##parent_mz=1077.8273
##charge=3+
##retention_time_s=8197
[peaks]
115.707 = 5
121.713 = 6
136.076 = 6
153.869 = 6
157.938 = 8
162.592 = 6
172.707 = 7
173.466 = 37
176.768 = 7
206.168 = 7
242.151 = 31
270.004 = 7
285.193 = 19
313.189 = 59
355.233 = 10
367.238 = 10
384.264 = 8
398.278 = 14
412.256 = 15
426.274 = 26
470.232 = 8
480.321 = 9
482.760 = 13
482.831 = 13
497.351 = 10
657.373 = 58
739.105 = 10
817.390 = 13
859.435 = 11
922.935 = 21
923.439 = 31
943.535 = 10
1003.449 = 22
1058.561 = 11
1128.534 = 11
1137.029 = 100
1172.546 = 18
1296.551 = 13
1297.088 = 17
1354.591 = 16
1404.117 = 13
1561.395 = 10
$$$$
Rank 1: ALGALVDSC[Carboxymethyl]APGLC[Carboxymethyl]PDWDSWDASKPVTNAR, 90%
Modifications: carboxymethylation on C9 and carboxymethylation on C14
Molecular formula: C139H211N37O48S2
Calculated mass: 3230.4649 Da
Bond coverage: 11 of 29
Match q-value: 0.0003
Organism: Homo sapiens
Observed mass: 3230.460 Da
Fragment assignments: b3 (242.151), a4 (285.193), b4 (313.189), internal LGAL (355.233), a5 (398.278), internal SKPV (412.256), b5 (426.274), y6 (657.373), y16(2+) (922.935), y16(2+) 13C (923.439), y9 (943.535), y17(2+) (1003.449), y10 (1058.561), y20(2+) (1137.029), y21(2+) (1172.546), y23(2+) (1296.551)

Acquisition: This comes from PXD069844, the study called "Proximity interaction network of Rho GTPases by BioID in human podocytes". The analysed material came from Homo sapiens. Conditions of this sample: material: immortalized podocytes, streptavidin pulldown; treatment: BioID bait Rac1; genotype: wild type. Enzyme used for proteolysis: trypsin. Instrument | Orbitrap Fusion.